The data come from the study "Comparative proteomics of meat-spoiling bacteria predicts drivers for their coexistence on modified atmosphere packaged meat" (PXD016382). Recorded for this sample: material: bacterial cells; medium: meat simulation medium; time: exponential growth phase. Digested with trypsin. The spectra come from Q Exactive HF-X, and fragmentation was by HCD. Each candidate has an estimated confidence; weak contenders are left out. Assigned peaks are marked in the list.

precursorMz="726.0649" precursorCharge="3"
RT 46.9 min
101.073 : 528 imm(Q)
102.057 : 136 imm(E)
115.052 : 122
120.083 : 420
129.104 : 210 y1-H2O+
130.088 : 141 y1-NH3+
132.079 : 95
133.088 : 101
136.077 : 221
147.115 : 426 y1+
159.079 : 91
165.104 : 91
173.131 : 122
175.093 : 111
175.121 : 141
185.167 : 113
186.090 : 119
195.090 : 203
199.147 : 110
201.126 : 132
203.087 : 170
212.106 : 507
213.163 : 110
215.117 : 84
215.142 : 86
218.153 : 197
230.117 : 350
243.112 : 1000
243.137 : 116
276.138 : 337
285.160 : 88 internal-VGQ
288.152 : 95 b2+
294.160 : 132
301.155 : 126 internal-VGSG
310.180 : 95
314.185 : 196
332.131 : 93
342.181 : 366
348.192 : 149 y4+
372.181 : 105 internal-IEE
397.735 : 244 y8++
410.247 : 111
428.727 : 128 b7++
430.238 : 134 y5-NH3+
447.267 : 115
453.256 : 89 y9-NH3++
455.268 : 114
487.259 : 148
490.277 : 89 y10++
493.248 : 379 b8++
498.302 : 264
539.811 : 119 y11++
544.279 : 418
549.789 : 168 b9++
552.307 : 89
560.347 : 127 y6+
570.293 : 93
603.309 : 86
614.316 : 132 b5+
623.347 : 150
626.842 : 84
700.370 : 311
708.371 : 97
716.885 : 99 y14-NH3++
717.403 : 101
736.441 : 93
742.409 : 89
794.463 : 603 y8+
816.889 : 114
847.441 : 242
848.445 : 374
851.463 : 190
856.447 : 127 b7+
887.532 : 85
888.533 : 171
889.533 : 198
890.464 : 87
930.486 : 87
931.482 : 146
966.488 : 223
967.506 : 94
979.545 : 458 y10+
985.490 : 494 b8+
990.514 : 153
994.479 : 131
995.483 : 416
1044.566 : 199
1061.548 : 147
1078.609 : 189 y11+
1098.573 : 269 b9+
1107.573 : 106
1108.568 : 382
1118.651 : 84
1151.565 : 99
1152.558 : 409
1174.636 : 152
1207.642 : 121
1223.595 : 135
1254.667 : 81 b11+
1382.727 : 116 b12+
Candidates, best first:
1. MRPTQIEEIVGQPHLVGSGK [99%]
Elemental formula: C94H158N28O29S
Precursor error: +11.9 ppm
Share of listed intensity explained: 32%
Bonds covered: 11 of 19
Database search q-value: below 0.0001
Probable second peptide in the scan: GGQVLM[Oxidation]FGVGGPDAK, 2+, precursor 724.87. Ions: b2+ 115.052, y2+ 218.153, b3+ 243.112, b4+ 342.181, b5+ 455.268, y5+ 487.259, y6+ 544.279, y8+ 700.370, y9+ 847.441, y10+ 994.479